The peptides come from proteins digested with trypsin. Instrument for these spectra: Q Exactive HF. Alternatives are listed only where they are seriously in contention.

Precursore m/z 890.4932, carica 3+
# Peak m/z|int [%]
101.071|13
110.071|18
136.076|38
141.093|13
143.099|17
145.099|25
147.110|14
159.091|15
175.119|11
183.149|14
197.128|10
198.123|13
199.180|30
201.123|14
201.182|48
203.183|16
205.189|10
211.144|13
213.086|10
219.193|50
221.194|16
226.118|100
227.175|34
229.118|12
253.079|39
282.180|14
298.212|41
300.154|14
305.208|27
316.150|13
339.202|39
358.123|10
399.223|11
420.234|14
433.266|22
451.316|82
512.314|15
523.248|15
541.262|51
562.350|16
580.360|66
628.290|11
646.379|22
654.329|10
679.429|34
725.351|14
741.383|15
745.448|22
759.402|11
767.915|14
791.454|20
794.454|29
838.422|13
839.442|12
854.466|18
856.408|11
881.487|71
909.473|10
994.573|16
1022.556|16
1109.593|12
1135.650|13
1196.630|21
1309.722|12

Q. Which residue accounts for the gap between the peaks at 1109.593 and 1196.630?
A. The residue mass of serine (S) is 87.032, which matches the gap of 87.037.

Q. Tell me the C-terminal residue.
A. Lysine [K].

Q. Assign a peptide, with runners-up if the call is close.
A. {"LIAIDVNDPLAPQLSDISDVEK(itraq8)": 0.99}

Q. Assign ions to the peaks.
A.
Imm-Q: 101.071
a2+: 199.180
b2+: 227.175
int PLA: 282.180
b3+: 298.212
int AID: 300.154
int LSD: 316.150
int PQL: 339.202
int AIDV: 399.223
y1+: 451.316
int PQLSD: 541.262
y2-H2O+: 562.350
y2+: 580.360
y3+: 679.429
y11-NH3++: 759.402
y11++: 767.915
y4+: 794.454
b8+: 854.466
y5+: 881.487
y6+: 994.573
y7+: 1109.593
y8+: 1196.630
y9+: 1309.722

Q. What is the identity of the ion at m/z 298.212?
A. That's b3+ at m/z 298.212, in other words the first 3 residues (LIA), charge 1+.

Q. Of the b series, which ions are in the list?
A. b2, b3 and b8.

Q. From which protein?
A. Inorganic pyrophosphatase (C7M84_006569, A0A3R7PKM8), residues 197 to 218.

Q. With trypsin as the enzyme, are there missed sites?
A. Zero.